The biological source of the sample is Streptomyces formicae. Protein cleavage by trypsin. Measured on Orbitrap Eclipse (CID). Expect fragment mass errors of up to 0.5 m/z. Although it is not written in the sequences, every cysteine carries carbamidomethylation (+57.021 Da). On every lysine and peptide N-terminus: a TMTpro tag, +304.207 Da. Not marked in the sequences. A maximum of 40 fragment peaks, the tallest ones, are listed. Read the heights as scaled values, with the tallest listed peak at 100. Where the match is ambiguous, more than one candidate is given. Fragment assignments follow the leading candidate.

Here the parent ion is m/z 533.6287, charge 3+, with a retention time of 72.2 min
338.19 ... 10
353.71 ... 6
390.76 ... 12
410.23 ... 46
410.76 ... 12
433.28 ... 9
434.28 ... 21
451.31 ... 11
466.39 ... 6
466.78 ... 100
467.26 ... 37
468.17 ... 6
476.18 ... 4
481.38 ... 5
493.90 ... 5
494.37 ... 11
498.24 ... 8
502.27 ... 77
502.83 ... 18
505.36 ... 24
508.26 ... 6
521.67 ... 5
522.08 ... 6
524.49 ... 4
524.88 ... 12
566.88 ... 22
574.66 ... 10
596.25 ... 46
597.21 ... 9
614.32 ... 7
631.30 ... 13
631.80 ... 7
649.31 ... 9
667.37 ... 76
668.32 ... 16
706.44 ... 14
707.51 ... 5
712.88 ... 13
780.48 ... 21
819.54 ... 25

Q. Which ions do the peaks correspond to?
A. 466.78 (b7^2); 502.27 (b8^2); 667.37 (y5); 410.23 (b6^2); 596.25 (y4); 467.26 (y3); 819.54 (b6); 566.88 (b9^2); 780.48 (y6); 668.32 (y5+i); 706.44 (b5); 712.88 (b11^2); 390.76 (y6^2); 338.19 (y2); 649.31 (y5-H2O or b4); 597.21 (y4+i); 468.17 (y3+i); 707.51 (b5+i)

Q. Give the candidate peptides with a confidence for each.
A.
1) ASSVGLLAEEYR (almost certain)

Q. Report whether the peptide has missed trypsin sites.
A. It has none.

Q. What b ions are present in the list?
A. b5, b6, b7, b8, b9 and b11.